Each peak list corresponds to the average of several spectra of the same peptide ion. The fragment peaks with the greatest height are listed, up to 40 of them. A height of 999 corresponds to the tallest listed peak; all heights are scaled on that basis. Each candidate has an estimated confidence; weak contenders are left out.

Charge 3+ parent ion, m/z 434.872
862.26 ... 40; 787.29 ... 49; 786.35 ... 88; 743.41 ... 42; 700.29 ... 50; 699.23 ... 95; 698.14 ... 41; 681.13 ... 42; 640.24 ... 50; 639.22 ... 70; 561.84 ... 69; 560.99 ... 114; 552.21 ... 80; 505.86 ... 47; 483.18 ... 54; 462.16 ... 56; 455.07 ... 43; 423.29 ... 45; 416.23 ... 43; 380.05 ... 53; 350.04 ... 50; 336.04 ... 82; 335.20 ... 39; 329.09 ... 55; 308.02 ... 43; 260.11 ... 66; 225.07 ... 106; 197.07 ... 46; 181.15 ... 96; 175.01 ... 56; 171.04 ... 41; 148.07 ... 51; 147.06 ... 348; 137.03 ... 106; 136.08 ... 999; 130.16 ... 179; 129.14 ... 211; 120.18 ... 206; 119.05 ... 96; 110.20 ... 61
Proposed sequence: YQ[Deamidated]SHFSEYIK
ID confidence: 0.99
Modifications: deamidation on Q2
Chemical formula: C61H83N13O19
Intensity explained: 52%
Bond coverage: 8 of 9
Identified fragments:
862.26 ... 40 = b7-H2O; 787.29 ... 49 = y6 isotope; 786.35 ... 88 = y6; 743.41 ... 42 = none; 700.29 ... 50 = none; 699.23 ... 95 = none; 698.14 ... 41 = none; 681.13 ... 42 = none; 640.24 ... 50 = none; 639.22 ... 70 = y5; 561.84 ... 69 = none; 560.99 ... 114 = none; 552.21 ... 80 = y4; 505.86 ... 47 = y8++; 483.18 ... 54 = none; 462.16 ... 56 = y7++; 455.07 ... 43 = none; 423.29 ... 45 = y3; 416.23 ... 43 = none; 380.05 ... 53 = b3; 350.04 ... 50 = none; 336.04 ... 82 = none; 335.20 ... 39 = none; 329.09 ... 55 = none; 308.02 ... 43 = none; 260.11 ... 66 = y2; 225.07 ... 106 = none; 197.07 ... 46 = none; 181.15 ... 96 = none; 175.01 ... 56 = none; 171.04 ... 41 = none; 148.07 ... 51 = none; 147.06 ... 348 = y1; 137.03 ... 106 = none; 136.08 ... 999 = immonium Y; 130.16 ... 179 = none; 129.14 ... 211 = none; 120.18 ... 206 = immonium F; 119.05 ... 96 = none; 110.20 ... 61 = none

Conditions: The sample is from Zea mays. Fragmentation method: HCD. Low-resolution MS/MS; allow 0.5 m/z on fragment masses.